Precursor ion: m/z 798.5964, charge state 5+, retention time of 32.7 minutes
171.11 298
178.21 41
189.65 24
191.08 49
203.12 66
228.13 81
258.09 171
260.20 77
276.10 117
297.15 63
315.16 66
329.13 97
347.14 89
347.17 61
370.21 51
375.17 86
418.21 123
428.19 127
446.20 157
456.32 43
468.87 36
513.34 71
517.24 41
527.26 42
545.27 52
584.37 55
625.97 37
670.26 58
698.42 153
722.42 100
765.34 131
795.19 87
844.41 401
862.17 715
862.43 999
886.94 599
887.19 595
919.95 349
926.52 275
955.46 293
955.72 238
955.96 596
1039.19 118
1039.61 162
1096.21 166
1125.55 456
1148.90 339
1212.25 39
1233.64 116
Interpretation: VAGSMVASGDMAHATHPNYPERHEPGHLIEVNAGPVLK
Confidence in the match: 0.90
Formula: C173H270N52O53S2
Theoretical neutral mass: 3987.9472 Da
Intensity explained: 34%
Bonds covered: 15 of 37
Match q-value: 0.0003
Protein: Probable M18 family aminopeptidase 2 (apeB, I7FLC6)
Position in protein: 293-330
Measured neutral mass: 3987.946 Da
Order not shown by the fragments: V1-A2, A7-S8, G9-H16, P17-E24, P25-L28, E30-V31, P35-V36, L37-K38
Fragment matches: 1148.90 -> y(32)^3, 171.11 -> b(2), 926.52 -> y(9), 258.09 -> int(GSM-H2O), 1096.21 -> y(30)^3, 1039.61 -> y(10), 446.20 -> b(5), 698.42 -> y(7), 428.19 -> b(5)-H2O, 418.21 -> a(5), 276.10 -> int(GSM), 1233.64 -> y(22)^2, 722.42 -> y(14)^2, 347.14 -> int(AGSM), 795.19 -> precursor-NH3^5, 375.17 -> int(GSMV), 228.13 -> b(3), 260.20 -> y(2), 513.34 -> y(5), 315.16 -> b(4), 297.15 -> b(4)-H2O, 584.37 -> y(6), 545.27 -> b(6), 456.32 -> y(4), 527.26 -> b(6)-H2O

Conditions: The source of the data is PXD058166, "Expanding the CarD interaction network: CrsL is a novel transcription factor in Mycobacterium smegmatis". Species sampled: Mycolicibacterium smegmatis. Protein digestion was performed with trypsin. The instrument was Orbitrap Fusion Lumos, and the fragmentation method was HCD.